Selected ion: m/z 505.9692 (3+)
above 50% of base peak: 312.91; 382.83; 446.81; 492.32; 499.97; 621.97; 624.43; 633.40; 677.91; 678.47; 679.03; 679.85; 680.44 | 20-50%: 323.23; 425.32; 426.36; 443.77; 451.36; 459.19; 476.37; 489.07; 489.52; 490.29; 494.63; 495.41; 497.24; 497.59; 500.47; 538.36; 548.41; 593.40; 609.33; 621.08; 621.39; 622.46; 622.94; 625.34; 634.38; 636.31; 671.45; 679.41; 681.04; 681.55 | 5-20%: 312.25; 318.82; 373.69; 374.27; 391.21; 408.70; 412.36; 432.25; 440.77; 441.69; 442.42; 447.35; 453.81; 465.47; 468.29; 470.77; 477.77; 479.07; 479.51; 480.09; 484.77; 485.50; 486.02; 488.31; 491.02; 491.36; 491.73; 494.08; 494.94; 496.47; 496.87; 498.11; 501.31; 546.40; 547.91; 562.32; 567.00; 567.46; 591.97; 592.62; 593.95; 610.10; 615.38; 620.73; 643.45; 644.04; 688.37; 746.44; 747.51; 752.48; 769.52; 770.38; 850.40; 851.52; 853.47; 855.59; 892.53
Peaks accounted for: 624.43 y6; 312.91 y6++; 752.48 y7; 440.77 y8++; 636.31 b3; 892.53 b5; 446.81 b5++; 593.40 b8++; 621.97 b9++; 671.45 b10++; 499.97 precursor-H2O+++; 625.34 y6 isotope
Putative peptide: [TMTpro]-AIFQQPPVGVR
ID confidence: 0.90
Modifications: a TMTpro tag on the N-terminus
Error: -2.4 ppm
Explained intensity: 20%
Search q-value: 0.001
Organism: Homo sapiens

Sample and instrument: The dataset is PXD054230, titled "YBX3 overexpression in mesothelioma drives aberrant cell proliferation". Organism: Homo sapiens. Experimental condition: material: cultured cells; mixed conditions: mesothelioma patient-derived cell lines 7T, 8T, 13T and healthy primary control cells. enzyme=trypsin. Note that the data were acquired on Orbitrap Fusion Lumos with CID fragmentation. Expect fragment mass errors of up to 0.5 m/z.